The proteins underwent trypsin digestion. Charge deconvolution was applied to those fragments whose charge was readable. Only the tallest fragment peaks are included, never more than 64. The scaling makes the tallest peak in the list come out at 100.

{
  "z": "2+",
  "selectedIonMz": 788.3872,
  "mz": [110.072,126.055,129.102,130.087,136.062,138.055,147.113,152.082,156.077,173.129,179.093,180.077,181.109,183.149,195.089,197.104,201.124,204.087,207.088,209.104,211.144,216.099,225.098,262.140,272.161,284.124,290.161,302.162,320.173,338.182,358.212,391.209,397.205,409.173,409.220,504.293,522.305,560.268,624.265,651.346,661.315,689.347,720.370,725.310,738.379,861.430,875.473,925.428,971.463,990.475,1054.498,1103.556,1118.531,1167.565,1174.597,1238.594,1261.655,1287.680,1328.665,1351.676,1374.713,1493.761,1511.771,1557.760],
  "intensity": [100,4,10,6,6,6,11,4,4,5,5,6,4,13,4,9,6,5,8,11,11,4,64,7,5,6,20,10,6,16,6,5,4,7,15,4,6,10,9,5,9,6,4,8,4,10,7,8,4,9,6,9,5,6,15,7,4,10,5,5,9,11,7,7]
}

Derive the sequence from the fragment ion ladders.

The precursor ion at m/z 788.3872 carries charge 2+, so its neutral mass is 1574.760 Da.

y ladder from the C-terminus, baseline water + proton = 19.018:
y1 147.113: +128.095 = K
y2 262.140: +115.027 = D
y3 409.173: +147.033 = M(+15.99)
y5 624.265: +215.092 = a gap that may be N + T, or Q + S (this step gives no order)
y6 725.310: +101.045 = T
y8 925.428: +200.118 = a gap that may be L/I + S, or T + V (this step gives no order)
y10 1167.565: +242.137 = a gap that may be E + L/I, or K + N (this step gives no order)
y11 1238.594: +71.029 = A
y12 1351.676: +113.082 = L/I
Last y -> MH+ (whole peptide): 224.09 = a gap that may be H + S (this step gives no order)

The b ions, taken from the N-terminus, build up from a proton (1.007):
b2 225.098: +224.091 = a gap that may be H + S (this step gives no order)
b3 338.182: +113.084 = L/I
b4 409.220: +71.038 = A
b5 522.305: +113.085 = L/I
b6 651.346: +129.041 = E
b7 738.379: +87.033 = S

b 738.379 plus y 725.310 differs from the neutral mass plus two protons by 113.09 = L/I

So far the sequence reads [gap 224.091]LALESLT[gap 215.092]M(+15.99)DK, with masses in place of the unread parts. Each L may be isoleucine.

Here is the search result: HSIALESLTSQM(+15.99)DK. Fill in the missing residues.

224.091: HS, 224.091 by calculation
215.092: SQ, 215.091 by calculation
Total: 1574.761 Da calculated, 1574.760 Da from the precursor.

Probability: 0.99
Labelled peaks:
H immonium	110.072
b2	225.098
b3	338.182
b4	409.220
y11-64	1174.597
y1	147.113
y12-64	1287.680
y5-64	560.268
y8-64	861.430
y1-18	129.102
y10-64	1103.556
y9-64	990.475
a2	197.104
y5	624.265
y13-64	1374.713
y6-64	661.315
y6	725.310
b2-18	207.088
y8	925.428
y2	262.140
y3	409.173
y11	1238.594
b3-18	320.173
b5	522.305
y1-17	130.087
y10	1167.565
int SI	201.124
b6	651.346
int SIA	272.161
b4-18	391.209
y12	1351.676
int SI-28	173.129
b7	738.379
int SQ	216.099
b7-18	720.370
b5-18	504.293